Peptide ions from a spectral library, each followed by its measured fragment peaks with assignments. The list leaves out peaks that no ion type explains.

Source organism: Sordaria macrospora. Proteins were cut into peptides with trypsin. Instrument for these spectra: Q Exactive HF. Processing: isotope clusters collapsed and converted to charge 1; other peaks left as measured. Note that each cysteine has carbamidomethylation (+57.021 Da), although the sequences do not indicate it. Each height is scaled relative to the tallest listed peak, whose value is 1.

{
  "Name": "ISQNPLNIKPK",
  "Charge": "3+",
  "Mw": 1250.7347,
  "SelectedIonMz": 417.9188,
  "mzs": [87.056,101.071,129.102,147.113,173.128,201.122,226.155,244.166,325.186,330.139,340.161,372.259,405.264,438.270,443.226,523.251,540.278,566.363,569.835,599.386,712.472,809.525,923.561],
  "intensities": [0.120,0.114,1.000,0.122,0.308,0.201,0.233,0.777,0.384,0.102,0.072,0.374,0.334,0.204,0.468,0.104,0.126,0.092,0.090,0.761,0.078,0.802,0.241],
  "ion": ["N immonium","Q immonium","y1-H2O","y1","a2","b2","y2-H2O","y2","internal NPL","internal SQN","internal QNP","y3","y7++","internal PLNI","b4","b5-NH3","b5","internal PLNIK","y10++","y5","y6","y7","y8"]
}
P(correct): 99%